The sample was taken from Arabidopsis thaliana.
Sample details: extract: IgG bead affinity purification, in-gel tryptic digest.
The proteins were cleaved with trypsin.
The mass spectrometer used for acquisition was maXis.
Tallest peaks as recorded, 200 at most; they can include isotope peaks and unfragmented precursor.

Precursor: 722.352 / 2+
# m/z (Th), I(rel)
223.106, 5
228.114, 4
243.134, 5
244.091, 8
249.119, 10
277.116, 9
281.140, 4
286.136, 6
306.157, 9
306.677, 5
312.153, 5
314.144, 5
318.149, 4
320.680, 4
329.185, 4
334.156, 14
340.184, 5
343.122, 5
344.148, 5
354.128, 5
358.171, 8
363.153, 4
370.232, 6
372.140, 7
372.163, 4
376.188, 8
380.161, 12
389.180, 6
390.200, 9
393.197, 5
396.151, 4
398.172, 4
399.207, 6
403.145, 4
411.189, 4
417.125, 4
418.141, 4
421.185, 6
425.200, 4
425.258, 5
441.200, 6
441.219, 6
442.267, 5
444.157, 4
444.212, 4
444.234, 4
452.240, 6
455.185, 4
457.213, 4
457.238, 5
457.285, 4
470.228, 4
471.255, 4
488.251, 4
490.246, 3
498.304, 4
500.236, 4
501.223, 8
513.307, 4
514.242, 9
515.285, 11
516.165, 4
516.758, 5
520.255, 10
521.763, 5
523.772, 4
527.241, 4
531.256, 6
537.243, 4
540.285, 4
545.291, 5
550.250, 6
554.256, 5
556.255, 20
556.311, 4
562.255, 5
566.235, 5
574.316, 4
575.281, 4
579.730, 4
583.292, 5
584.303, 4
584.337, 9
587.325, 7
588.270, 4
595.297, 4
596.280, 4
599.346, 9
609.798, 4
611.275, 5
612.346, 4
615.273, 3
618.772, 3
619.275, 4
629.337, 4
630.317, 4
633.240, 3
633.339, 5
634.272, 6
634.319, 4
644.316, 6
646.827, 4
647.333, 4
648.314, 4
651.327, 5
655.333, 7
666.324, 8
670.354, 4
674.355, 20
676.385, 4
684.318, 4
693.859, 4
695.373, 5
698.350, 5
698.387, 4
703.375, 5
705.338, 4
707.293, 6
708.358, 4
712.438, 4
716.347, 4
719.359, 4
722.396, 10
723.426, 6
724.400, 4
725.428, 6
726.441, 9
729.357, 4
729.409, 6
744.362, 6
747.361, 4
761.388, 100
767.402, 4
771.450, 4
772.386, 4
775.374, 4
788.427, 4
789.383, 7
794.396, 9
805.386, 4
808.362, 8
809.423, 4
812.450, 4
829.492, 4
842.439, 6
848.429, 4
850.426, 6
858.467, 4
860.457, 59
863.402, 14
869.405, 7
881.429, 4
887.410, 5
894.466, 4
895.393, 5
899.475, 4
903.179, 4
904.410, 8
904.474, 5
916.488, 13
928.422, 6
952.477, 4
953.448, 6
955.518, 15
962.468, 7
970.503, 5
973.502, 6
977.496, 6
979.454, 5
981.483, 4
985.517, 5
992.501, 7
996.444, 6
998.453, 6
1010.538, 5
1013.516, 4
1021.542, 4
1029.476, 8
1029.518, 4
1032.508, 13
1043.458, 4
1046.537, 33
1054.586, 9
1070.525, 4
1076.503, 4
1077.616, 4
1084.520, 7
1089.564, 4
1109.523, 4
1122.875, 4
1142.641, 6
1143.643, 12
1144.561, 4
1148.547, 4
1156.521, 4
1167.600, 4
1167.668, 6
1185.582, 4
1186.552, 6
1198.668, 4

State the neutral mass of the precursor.
1442.689 Da, i.e. (m/z − 1.00728) × 2.

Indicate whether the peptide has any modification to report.
No modifications to list.

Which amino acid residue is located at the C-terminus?
R = arginine.

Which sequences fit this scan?
YSFWVSSALNNR
How sure: 0.99

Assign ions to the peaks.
[(587.325, "y5+"), (674.355, "y6+"), (761.388, "y7+"), (860.457, "y8+"), (1046.537, "y9+"), (523.772, "y9++"), (398.172, "b3+"), (928.422, "b8+"), (744.362, "y7-NH3+"), (842.439, "y8-H2O+"), (1029.518, "y9-NH3+"), (380.161, "b3-H2O+"), (566.235, "b4-H2O+"), (223.106, "a2+"), (421.185, "int. SFW"), (520.255, "int. SFWV")]
Probably mixed in: FELVDQLTHLTK/2 at m/z 722.39, with b2+ 277.116, b3+ 390.200, y4+ 498.304, y5+ 599.346, y6+ 712.438, y8+ 955.518, y9+ 1054.586, y10+ 1167.668